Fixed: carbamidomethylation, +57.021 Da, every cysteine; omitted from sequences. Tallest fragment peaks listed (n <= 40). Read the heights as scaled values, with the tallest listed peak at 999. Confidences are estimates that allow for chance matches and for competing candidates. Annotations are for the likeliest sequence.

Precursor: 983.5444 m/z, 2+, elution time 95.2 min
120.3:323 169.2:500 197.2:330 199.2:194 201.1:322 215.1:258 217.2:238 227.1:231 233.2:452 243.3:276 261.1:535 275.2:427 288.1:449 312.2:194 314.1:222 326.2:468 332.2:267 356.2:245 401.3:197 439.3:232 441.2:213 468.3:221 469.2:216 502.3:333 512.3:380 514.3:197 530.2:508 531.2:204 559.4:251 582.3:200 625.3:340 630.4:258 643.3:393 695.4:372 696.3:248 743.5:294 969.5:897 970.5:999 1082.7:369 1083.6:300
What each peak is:
m/z 275.2: y3
m/z 502.3: y5
m/z 630.4: y6
m/z 743.5: y7
m/z 969.5: y9
m/z 1082.7: y10
m/z 243.3: b2
m/z 530.2: b5
m/z 643.3: b6
m/z 312.2: b3-H2O
m/z 441.2: b4-H2O
m/z 512.3: b5-H2O
m/z 625.3: b6-H2O
m/z 215.1: a2
m/z 531.2: b5 isotope
m/z 1083.6: y10 isotope
Plausible peptides: {"EISEALLQLPELQNIAGK": 0.99}
Chemical formula: C87H148N22O29
Calculated mass: 1965.0783 Da
Mass error: -2.0 ppm
Intensity explained: 42%
Bond coverage: 9 of 17

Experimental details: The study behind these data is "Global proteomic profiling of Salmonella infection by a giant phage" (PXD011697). Conditions of this sample: organism: Salmonella enterica serovar Typhimurium; material: cells; medium: M9CA medium with glucose. Digest: trypsin. Instrument used: Orbitrap Fusion Lumos. Fragments were measured at unit resolution, so match them within 0.5 m/z.